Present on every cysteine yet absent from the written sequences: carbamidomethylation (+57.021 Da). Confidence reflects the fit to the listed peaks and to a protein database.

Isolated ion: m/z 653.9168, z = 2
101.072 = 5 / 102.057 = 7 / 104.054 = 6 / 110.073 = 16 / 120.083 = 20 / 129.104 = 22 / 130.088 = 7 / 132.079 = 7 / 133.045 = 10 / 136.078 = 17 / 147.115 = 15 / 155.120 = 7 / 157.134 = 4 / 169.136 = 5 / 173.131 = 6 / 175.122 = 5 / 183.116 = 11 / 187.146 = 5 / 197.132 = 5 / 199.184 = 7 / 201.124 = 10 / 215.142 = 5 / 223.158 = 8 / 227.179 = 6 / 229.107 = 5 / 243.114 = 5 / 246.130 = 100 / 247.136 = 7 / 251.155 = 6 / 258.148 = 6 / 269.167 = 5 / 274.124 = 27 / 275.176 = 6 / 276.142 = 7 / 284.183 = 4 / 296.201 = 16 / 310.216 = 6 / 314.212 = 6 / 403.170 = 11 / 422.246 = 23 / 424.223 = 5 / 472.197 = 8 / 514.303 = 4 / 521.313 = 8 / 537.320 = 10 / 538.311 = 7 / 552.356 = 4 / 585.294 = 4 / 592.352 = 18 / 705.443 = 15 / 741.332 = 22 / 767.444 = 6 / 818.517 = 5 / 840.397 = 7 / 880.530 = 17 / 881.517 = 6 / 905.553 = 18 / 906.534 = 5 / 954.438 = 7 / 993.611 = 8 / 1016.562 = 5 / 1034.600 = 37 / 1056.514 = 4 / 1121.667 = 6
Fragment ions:
y1 +K: 147.12
y6: 767.44
y7 +L: 880.53
y8 +I: 993.61
b2 +VT: 201.12
b3 +L: 314.21
y1-H2O: 129.10
y1-NH3: 130.09
b2-H2O: 183.12
b3-H2O: 296.20
a2: 173.13
Imm-Q: 101.07
Imm-E: 102.06
Imm-H: 110.07
Candidate sequences:
1) VTLILELLQHK [confident]
PTMs: none
Formula: C61H107N15O16
Calculated monoisotopic mass: 1305.8020 Da
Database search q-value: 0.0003
Source protein: HEAT repeat-containing protein 1 (HEATR1, Q9H583)
Location: 1207-1217
Measured neutral mass: 1305.819 Da
Order taken from the database: V1-T2, E6-H10
Likely co-fragmented peptide: CIESLIAVFQK, 2+, precursor 654.36. Ions: b2 274.12, y4 521.31, y5 592.35, y7 818.52, y8 905.55, y9 1034.60

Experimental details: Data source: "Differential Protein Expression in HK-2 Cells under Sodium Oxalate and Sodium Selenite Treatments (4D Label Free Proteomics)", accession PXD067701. The biological material was derived from Homo sapiens. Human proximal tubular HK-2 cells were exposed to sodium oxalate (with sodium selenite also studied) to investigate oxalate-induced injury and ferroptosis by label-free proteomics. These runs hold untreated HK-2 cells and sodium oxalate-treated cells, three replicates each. Sample conditions: strain: HK-2; material: cells. Digest: trypsin. The measurements used Q Exactive as the mass spectrometer and HCD for fragmentation.